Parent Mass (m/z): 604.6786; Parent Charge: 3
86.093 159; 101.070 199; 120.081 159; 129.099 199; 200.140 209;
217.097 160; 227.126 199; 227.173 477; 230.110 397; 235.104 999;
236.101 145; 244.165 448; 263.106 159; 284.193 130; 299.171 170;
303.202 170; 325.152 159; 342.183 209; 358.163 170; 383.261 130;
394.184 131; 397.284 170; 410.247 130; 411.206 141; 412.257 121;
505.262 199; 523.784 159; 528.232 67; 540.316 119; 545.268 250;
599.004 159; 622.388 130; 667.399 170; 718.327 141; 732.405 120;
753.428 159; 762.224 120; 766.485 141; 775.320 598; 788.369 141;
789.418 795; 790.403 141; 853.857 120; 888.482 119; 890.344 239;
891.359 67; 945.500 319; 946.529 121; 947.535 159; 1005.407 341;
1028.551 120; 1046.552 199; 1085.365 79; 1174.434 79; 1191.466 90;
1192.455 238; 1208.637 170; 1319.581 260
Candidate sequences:
1. ILVAVGNVTGVGQVSDGVK, probability 0.90
Molecular formula: C79H138N22O26
Calculated monoisotopic mass: 1811.0153 Da
Precursor error: -0.7 ppm
Intensity explained: 27%
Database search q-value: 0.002
Precursor neutral mass: 1811.014 Da
Order taken from the database: V3-A4, V5-V8, G12-V14, S15-D16, G17-K19
Assigned peaks:
101.070 → immonium Q
227.173 → b2
303.202 → y3
397.284 → b4
505.262 → y5
523.784 → y11++
599.004 → p-NH3+++
766.485 → b8
789.418 → y8
888.482 → y9
945.500 → y10
1028.551 → y11-H2O
1046.552 → y11

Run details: The biological material was derived from Klebsiella pneumoniae. Recorded for this sample: extract: phosphopeptide enrichment. Proteins were cut into peptides with trypsin. Analysis was carried out on TripleTOF 5600.